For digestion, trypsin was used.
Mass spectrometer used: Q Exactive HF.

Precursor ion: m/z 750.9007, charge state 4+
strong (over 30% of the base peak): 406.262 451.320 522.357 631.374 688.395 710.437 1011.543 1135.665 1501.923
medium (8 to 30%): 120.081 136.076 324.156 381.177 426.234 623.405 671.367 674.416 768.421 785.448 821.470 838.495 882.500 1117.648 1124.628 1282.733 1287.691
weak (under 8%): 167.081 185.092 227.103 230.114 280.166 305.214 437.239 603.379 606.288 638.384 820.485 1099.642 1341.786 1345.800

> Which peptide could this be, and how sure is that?
(+304.21)-TPQGPPEIYSDTQFPSLQSTAK(+304.21) [almost certain]

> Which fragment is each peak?
  688.395 b4
  631.374 b3
  710.437 y4
  1011.543 b7
  1135.665 y8
  406.262 b1
  522.357 y2
  451.320 y1
  1124.628 b8
  785.448 b5
  623.405 y3
  838.495 y5
  324.156 int PPE
  120.081 imm F
  426.234 int PSLQ
  381.177 int GPPE
  1282.733 y9
  136.076 imm Y
  1117.648 y8-H2O
  768.421 b5-NH3
  821.470 y5-NH3
  1287.691 b9
  671.367 b4-NH3
  882.500 b6
  820.485 y5-H2O
  227.103 int PE
  185.092 int PS
  167.081 int PS-H2O
  230.114 int TQ
  305.214 tag ion
  606.288 int PQGPPE
  437.239 int PPEI
  603.379 a3

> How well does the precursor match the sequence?
theoretical_mz=750.9007; error=0.0 ppm.

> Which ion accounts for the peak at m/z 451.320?
You are looking at y1 at m/z 451.320, which corresponds to the last residue (K), charge 1+.

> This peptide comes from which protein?
Protein CDV3 homolog (Cdv3, Q5XIM5), residues 205 to 226 (other genes whose proteins hold it: 2).

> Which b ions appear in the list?
b1, b3, b4, b5, b6, b7, b8 and b9.